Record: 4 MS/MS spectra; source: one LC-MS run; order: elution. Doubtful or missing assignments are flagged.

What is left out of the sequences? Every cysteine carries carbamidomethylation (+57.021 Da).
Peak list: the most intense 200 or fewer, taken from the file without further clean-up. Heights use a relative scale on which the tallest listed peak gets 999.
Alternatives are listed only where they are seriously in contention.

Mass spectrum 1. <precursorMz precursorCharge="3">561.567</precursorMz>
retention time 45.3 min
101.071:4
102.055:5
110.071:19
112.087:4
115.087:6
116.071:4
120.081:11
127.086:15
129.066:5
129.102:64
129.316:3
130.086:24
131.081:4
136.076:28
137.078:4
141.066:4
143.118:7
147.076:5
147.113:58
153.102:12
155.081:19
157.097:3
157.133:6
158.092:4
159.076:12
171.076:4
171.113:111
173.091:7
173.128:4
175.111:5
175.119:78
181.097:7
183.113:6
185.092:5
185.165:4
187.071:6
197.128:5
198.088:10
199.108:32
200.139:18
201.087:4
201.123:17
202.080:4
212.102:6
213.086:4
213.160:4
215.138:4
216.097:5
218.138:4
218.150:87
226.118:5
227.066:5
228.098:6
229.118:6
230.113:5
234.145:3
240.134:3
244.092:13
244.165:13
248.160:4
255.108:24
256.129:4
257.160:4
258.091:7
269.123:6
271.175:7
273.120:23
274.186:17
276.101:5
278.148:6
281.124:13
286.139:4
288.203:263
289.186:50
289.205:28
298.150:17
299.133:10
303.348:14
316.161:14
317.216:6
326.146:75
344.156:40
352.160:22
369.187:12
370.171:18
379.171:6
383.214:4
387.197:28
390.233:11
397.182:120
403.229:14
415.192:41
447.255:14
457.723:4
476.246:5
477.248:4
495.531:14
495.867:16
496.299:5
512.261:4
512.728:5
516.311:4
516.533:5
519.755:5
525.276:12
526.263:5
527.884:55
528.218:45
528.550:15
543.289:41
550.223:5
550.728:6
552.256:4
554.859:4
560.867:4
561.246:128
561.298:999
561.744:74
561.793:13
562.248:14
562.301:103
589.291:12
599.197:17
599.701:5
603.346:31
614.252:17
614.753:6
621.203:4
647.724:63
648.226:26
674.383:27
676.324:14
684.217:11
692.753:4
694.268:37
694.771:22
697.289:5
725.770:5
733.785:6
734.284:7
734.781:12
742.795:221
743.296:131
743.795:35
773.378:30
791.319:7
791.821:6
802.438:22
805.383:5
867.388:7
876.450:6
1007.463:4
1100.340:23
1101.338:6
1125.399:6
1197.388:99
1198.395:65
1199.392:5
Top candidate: no peptide assigned

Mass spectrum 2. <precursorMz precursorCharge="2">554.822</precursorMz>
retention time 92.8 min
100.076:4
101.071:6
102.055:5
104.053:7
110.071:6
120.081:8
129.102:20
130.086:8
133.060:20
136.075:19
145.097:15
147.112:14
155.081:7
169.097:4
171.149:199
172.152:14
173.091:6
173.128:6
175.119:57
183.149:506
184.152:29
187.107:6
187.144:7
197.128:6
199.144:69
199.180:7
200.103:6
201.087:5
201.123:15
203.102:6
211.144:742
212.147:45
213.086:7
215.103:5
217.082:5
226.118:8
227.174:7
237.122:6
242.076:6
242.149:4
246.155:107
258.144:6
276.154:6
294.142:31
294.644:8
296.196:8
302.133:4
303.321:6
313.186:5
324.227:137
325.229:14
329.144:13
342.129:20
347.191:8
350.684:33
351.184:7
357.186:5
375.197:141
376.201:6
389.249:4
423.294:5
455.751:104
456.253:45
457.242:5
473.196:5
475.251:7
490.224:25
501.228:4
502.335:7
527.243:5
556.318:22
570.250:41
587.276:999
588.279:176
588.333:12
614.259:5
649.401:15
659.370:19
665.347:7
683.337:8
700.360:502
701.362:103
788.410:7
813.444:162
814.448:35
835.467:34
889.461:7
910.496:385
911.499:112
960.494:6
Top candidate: unassigned

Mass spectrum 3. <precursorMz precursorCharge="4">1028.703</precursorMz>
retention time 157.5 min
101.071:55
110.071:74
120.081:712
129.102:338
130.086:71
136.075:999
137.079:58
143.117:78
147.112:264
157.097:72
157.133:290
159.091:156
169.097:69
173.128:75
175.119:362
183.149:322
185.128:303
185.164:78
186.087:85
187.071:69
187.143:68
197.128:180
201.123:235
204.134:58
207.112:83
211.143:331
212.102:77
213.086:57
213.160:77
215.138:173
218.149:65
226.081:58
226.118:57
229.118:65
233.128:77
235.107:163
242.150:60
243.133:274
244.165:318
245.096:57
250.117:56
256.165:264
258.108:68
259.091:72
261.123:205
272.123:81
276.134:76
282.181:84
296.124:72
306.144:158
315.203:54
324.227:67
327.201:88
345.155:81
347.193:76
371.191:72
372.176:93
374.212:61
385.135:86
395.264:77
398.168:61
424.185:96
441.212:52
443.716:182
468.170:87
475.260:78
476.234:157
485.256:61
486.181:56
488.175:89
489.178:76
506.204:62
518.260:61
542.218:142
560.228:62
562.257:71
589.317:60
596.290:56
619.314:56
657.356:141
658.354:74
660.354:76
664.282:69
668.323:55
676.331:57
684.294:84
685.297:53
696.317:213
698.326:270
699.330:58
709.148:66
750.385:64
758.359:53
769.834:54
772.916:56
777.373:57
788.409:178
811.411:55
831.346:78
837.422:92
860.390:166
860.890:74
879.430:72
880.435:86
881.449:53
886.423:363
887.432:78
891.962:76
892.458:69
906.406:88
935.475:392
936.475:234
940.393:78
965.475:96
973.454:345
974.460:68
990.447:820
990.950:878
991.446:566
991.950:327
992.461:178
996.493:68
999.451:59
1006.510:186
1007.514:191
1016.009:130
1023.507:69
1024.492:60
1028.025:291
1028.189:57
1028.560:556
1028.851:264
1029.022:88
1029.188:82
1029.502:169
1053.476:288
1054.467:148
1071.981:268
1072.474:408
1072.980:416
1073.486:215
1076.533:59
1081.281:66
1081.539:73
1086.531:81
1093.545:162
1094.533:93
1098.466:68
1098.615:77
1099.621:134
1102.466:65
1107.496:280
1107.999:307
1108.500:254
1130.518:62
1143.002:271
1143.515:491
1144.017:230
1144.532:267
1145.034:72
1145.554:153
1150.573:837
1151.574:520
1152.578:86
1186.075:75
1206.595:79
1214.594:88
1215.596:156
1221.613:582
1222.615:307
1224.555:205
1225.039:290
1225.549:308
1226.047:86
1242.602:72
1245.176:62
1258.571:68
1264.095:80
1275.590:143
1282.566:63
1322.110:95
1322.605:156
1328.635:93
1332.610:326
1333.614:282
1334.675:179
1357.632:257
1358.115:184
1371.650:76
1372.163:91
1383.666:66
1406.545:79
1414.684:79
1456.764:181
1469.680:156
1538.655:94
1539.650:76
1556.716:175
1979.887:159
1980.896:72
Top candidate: GVDSSNPM(ox)FNTFANYYAAYPYYSHGMWFITQMYR isolated at M+3
Confidence: good, 85%
Lower-ranked matches: another sequence or form - speculative, 15%
Modified residues: oxidation on M8
Molecular formula: C191H254N44O53S3
Matched intensity: 35%
Bond coverage: 17 of 33
Stretches of unproven order: G1-V2, S4-N6, P7-F9, N10-Y15, P20-Y21, M26-F28, T30-Y33
Peak labels:
Q immonium 101.071
H immonium 110.071
F immonium 120.081
a2 129.102
Y immonium 136.075
Y immonium M+1 137.079
b2 157.097
W immonium 159.091
y1 175.119
b3 272.123
int. YAA 306.144
int. YYA 398.168
int. YPY 424.185
int. NPM(ox)F 506.204
b6-H2O 542.218
b6 560.228
y5 698.326
y5 M+1 699.330
y6 811.411
y13(2+) 860.390
y13(2+) M+1 860.890
y15(2+) 990.447
y15(2+) M+1 990.950
y15(2+) M+2 991.446
y15(2+) M+3 991.950
y25(3+) 1053.476
y16(2+) 1071.981
y16(2+) M+1 1072.474
y16(2+) M+2 1072.980
y16(2+) M+3 1073.486
y17(2+) 1107.496
y17(2+) M+1 1107.999
y17(2+) M+2 1108.500
y18(2+) 1143.002
y19(2+) 1224.555
y9-NH3 1258.571
y9 1275.590
y10 1332.610
y10 M+1 1333.614
y11 1469.680
y12 1556.716
y15 1979.887
y15 M+1 1980.896

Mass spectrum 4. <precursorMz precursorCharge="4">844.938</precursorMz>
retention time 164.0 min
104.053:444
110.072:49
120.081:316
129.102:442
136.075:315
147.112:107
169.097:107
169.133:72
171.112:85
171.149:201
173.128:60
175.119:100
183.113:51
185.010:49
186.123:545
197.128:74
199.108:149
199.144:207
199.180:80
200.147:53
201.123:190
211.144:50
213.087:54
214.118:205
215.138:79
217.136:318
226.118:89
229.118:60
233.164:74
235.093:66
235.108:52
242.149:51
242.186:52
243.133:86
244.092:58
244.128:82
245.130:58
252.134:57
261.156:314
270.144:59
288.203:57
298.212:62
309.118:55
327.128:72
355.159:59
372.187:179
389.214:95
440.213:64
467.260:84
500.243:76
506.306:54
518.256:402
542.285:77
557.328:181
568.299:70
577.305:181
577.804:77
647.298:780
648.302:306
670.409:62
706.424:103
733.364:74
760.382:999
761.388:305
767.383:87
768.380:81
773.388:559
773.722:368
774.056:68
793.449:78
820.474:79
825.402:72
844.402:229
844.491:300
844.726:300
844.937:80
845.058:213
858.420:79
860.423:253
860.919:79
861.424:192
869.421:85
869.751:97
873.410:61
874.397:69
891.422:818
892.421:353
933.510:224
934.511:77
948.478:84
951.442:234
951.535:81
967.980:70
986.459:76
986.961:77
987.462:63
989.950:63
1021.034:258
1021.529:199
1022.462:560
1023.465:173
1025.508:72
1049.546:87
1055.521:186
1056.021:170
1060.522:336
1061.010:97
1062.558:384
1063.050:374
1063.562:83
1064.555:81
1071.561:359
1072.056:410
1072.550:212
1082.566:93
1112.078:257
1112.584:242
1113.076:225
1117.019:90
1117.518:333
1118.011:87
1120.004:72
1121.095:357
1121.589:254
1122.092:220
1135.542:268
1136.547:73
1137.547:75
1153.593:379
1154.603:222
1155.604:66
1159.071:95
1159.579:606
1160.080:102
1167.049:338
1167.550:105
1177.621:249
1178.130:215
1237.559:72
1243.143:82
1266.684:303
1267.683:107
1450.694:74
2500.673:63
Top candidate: VGVLHSLSGTMAISETTLKDTMLMLIDEQNK isolated at M+1
Confidence: good, 90%
Modified residues: none
Molecular formula: C144H247N37O49S3
Matched intensity: 28%
Bond coverage: 14 of 30
Stretches of unproven order: V1-H5, S6-L7, G9-T10, S14-K19, M22-D27
Peak labels:
M immonium 104.053
H immonium 110.072
a2 129.102
y1 147.112
y2-NH3 244.128
y2 261.156
y3-NH3 372.187
y3 389.214
b10-H2O(2+) 467.260
y4-H2O 500.243
b5 506.306
y4 518.256
b12-H2O(2+) 568.299
b12(2+) 577.305
b12(2+) M+1 577.804
b7 706.424
b8 793.449
b10-H2O 933.510
b10-H2O M+1 934.511
b10 951.535
b20(2+) 1021.034
b20(2+) M+1 1021.529
y18(2+) 1055.521
y18(2+) M+1 1056.021
b21-H2O(2+) 1062.558
b21(2+) 1071.561
b21(2+) M+1 1072.056
b21(2+) M+2 1072.550
b11 1082.566
y19(2+) 1112.078
y19(2+) M+1 1112.584
b12 1153.593
b12 M+1 1154.603
b12 M+2 1155.604
b13 1266.684
b13 M+1 1267.683
y12 1450.694

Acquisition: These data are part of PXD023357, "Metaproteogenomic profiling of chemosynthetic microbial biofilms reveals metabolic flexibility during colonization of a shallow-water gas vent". Experimental condition: organism: microbial mat metagenome (Epsilon- and Gammaproteobacteria); material: filamentous microbial biofilm; setting: shallow-water marine gas vent, about 3 m depth; extract: total protein, Laemmli buffer and urea, in-gel trypsin digest; method: label-free nanoLC-MS/MS, C18, Q Exactive HF, data-dependent acquisition. The peptides result from digestion with trypsin.